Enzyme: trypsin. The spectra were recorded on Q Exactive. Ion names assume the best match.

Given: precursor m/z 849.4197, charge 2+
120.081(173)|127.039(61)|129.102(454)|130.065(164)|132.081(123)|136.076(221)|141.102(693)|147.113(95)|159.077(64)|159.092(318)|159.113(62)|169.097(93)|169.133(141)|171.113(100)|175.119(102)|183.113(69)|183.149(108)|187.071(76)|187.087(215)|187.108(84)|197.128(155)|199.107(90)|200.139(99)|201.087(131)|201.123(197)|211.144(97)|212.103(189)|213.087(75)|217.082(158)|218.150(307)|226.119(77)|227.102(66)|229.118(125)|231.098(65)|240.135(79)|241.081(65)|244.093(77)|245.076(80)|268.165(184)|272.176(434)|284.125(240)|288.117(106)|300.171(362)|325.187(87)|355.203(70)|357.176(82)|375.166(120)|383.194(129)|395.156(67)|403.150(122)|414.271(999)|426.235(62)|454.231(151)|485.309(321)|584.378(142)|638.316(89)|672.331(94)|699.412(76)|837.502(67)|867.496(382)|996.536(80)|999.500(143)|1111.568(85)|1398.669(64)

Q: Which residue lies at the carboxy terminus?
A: Lysine, i.e. K.

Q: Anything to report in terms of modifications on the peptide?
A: No, none to report.

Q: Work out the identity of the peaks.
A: 147.113 = y1 +K, 218.150 = y2 +A, 414.271 = y4 +PV, 485.309 = y5 +A, 584.378 = y6 +V, 699.412 = y7 +D, 867.496 = y9 +PA, 996.536 = y10 +E, 1111.568 = y11 +D, 1398.669 = y14 +TDA, 300.171 = b2 +LW, 129.102 = y1-H2O, 200.139 = y2-H2O, 201.123 = y2-NH3, 272.176 = a2, 268.165 = int VAP, 284.125 = int PAD, 288.117 = int TDA, 357.176 = int ADVA, 383.194 = int PADV, 403.150 = int TDAD, 454.231 = int PADVA, 159.092 = immonium W

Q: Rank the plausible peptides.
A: LWTDADEPADVAPVAK
Chance of being right: 0.99

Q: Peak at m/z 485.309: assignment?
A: The peak at m/z 485.309 comes from y5, that is, the last 5 residues (APVAK), charge 1+.

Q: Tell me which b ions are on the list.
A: b2.

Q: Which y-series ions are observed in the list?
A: y1, y2, y4, y5, y6, y7, y9, y10, y11 and y14.